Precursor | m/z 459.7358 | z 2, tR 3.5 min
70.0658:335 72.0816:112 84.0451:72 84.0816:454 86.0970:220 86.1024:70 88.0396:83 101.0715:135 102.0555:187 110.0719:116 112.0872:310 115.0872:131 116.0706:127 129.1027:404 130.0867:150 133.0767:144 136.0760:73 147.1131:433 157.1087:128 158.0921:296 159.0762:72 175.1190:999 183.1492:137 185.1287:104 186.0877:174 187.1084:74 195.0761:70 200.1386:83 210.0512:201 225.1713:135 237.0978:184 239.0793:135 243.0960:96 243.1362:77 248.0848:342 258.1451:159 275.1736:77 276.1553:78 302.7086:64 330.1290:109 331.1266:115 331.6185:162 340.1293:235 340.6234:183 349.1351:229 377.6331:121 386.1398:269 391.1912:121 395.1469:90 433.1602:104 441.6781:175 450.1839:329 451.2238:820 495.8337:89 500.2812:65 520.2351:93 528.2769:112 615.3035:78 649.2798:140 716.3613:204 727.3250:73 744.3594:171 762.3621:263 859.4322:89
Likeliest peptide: RLEESER - 99%
Mods: none; Chemical formula: C36H63N13O15; Calculated monoisotopic mass: 917.4567 Da; Protein's organism: Caenorhabditis elegans; Order taken from the database: none
Labelled peaks:
70.0658 335 unknown
72.0816 112 unknown
84.0451 72 imm. E-H2O
84.0816 454 unknown
86.0970 220 imm. L/I
86.1024 70 unknown
88.0396 83 unknown
101.0715 135 unknown
102.0555 187 imm. E
110.0719 116 unknown
112.0872 310 imm. R-NH3
115.0872 131 unknown
116.0706 127 unknown
129.1027 404 unknown
130.0867 150 unknown
133.0767 144 unknown
136.0760 73 unknown
147.1131 433 unknown
157.1087 128 y1-H2O+
158.0921 296 y1-NH3+
159.0762 72 unknown
175.1190 999 y1+
183.1492 137 unknown
185.1287 104 unknown
186.0877 174 unknown
187.1084 74 unknown
195.0761 70 unknown
200.1386 83 unknown
210.0512 201 unknown
225.1713 135 unknown
237.0978 184 unknown
239.0793 135 unknown
243.0960 96 unknown
243.1362 77 unknown
248.0848 342 unknown
258.1451 159 unknown
275.1736 77 unknown
276.1553 78 unknown
302.7086 64 unknown
330.1290 109 unknown
331.1266 115 unknown
331.6185 162 unknown
340.1293 235 unknown
340.6234 183 unknown
349.1351 229 unknown
377.6331 121 unknown
386.1398 269 unknown
391.1912 121 y3+
395.1469 90 unknown
433.1602 104 unknown
441.6781 175 unknown
450.1839 329 unknown
451.2238 820 precursor-NH3++
495.8337 89 unknown
500.2812 65 a4+
520.2351 93 y4+
528.2769 112 b4+
615.3035 78 b5+
649.2798 140 y5+
716.3613 204 a6+
727.3250 73 b6-NH3+
744.3594 171 b6+
762.3621 263 y6+
859.4322 89 unknown

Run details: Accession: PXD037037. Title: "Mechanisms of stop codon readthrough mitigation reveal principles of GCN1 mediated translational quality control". Organisms in this study: Caenorhabditis elegans and Homo sapiens. Digestion: trypsin. Data were collected with HCD fragmentation on Q Exactive HF.